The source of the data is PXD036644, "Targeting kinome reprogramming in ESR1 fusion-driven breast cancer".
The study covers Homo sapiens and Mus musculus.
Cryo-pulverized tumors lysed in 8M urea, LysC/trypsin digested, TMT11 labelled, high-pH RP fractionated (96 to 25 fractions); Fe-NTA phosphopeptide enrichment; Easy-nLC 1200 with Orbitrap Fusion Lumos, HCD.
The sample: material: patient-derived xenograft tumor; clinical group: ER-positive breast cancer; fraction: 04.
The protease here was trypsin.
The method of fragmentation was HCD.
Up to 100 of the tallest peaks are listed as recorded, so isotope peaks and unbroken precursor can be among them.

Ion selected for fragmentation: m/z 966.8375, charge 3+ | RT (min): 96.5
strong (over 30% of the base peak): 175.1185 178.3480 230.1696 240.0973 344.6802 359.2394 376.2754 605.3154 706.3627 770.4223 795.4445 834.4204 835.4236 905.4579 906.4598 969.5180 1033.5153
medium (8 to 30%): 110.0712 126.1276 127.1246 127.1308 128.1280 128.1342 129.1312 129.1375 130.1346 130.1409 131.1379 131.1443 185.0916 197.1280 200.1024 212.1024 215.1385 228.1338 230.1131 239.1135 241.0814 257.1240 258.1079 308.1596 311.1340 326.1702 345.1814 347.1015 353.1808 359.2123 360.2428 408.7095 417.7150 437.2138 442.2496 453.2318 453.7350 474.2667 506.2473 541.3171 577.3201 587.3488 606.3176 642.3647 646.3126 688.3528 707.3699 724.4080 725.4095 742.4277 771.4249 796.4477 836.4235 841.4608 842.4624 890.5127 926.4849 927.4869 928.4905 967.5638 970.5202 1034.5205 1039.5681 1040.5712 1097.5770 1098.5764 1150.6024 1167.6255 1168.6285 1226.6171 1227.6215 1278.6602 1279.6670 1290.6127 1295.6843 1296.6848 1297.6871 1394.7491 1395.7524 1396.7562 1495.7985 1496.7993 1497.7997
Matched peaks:
175.1185  y1 +R
359.2394  y3 +AI
474.2667  y4 +D
587.3488  y5 +L
724.4080  y6 +H
795.4445  y7 +A
926.4849  y8 +M
1039.5681  y9 +L
1167.6255  y10 +Q
1295.6843  y11 +Q
1394.7491  y12 +V
1495.7985  y13 +T
359.2123  b1 +(tmt)-E
506.2473  b2 +M(ox)
605.3154  b3 +V
706.3627  b4 +T
834.4204  b5 +Q
905.4579  b6 +A
1033.5153  b7 +Q
1290.6127  b9 +QE
1150.6024  y10-NH3
1278.6602  y11-NH3
442.2496  b2-CH4SO
541.3171  b3-CH4SO
642.3647  b4-CH4SO
688.3528  b4-H2O
770.4223  b5-CH4SO
841.4608  b6-CH4SO
969.5180  b7-CH4SO
1097.5770  b8-CH4SO
1226.6171  b9-CH4SO
577.3201  a3
437.2138  internal AHLD
110.0712  immonium H
230.1696  cleaved tag
126.1276  tag reporter
127.1246  tag reporter
127.1308  tag reporter
128.1280  tag reporter
128.1342  tag reporter
129.1312  tag reporter
129.1375  tag reporter
130.1346  tag reporter
130.1409  tag reporter
131.1379  tag reporter
131.1443  tag reporter
360.2428  y3 M+1
606.3176  b3 M+1
707.3699  b4 M+1
725.4095  y6 M+1
771.4249  b5-CH4SO M+1
796.4477  y7 M+1
835.4236  b5 M+1
836.4235  b5 M+2
842.4624  b6-CH4SO M+1
906.4598  b6 M+1
927.4869  y8 M+1
928.4905  y8 M+2
970.5202  b7-CH4SO M+1
1034.5205  b7 M+1
1040.5712  y9 M+1
1098.5764  b8-CH4SO M+1
1168.6285  y10 M+1
1227.6215  b9-CH4SO M+1
1279.6670  y11-NH3 M+1
1296.6848  y11 M+1
1297.6871  y11 M+2
1496.7993  y13 M+1
1497.7997  y13 M+2
Putative IDs:
1) (tmt)-EM(ox)VTQAQQEITVQQLMAHLDAIR [99%]
Modified residues: a TMT 6/10/11-plex tag on the N-terminus and oxidation on M2 | Formula: C120[13C]4H209N34[15N]O40S2 | Calculated monoisotopic mass: 2897.4942 Da | Precursor mass error: -1.2 ppm | Explained intensity: 72% | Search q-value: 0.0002 | Taxon: Homo sapiens | Stretches of unproven order: Q8-E9, A21-I22